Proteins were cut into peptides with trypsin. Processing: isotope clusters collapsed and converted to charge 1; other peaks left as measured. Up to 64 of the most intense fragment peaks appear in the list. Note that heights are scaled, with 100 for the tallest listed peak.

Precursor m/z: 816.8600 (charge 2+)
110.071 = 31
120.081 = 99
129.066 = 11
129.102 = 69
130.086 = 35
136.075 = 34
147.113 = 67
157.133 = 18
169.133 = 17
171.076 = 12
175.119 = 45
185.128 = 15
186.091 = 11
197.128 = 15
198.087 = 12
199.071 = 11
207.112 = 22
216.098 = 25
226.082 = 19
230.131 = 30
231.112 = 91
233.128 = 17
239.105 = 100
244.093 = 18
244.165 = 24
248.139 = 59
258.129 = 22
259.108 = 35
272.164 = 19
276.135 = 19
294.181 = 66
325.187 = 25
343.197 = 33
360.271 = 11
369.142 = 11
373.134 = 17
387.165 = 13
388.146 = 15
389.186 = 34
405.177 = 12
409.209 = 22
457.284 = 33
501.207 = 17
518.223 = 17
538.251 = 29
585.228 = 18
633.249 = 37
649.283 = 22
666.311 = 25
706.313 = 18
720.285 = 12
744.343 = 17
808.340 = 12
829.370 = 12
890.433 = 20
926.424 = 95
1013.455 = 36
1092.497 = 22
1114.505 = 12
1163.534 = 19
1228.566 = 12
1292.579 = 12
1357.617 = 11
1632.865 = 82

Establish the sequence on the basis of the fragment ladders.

Precursor record: m/z 816.8600 | charge 2+ | neutral mass 1631.705 Da.

Reading the y ions from the C-terminus, with water plus a proton (19.018) as the start:
y1 147.113: +128.095 = K
y2 294.181: +147.068 = F
y3 409.209: +115.028 = D
y4 538.251: +129.042 = E
y5 666.311: +128.060 = Q
y6 829.370: +163.059 = Y
y7 926.424: +97.054 = P
y8 1013.455: +87.031 = S
y9 1114.505: +101.050 = T
y10 1228.566: +114.061 = N
Gap from the last y ion to MH+: 404.15 = a gap (residues unknown)

Reading the b ions from the N-terminus, with a proton (1.007) as the start:
b2 276.135: +275.128 = possibly F + Q, or K + M(+15.99) (order not shown)
b3 405.177: +129.042 = E

Combined: [275.128]ENTSPYQEDFK. These steps give only the mass of each gap.

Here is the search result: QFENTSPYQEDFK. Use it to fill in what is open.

275.128: QF, 275.127 by calculation
Total: 1631.710 Da calculated, 1631.705 Da from the precursor.

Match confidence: almost certain, 99%
Ions assigned: y1 at 147.113, y2 at 294.181, y3 at 409.209, y4 at 538.251, y5 at 666.311, y6 at 829.370, y7 at 926.424, y8 at 1013.455, y9 at 1114.505, y10 at 1228.566, b2 at 276.135, b3 at 405.177, y1-H2O at 129.102, y1-NH3 at 130.086, y5-NH3 at 649.283, b2-H2O at 258.129, b2-NH3 at 259.108, b3-H2O at 387.165, b3-NH3 at 388.146, b4-H2O at 501.207, a2 at 248.139, p-NH3++ at 808.340, int. NT-H2O at 198.087, int. NT at 216.098, int. EN-H2O at 226.082, int. EN at 244.093, int. QED at 373.134, int. PYQE at 518.223, int. PYQED at 633.249, imm. F at 120.081, imm. Y at 136.075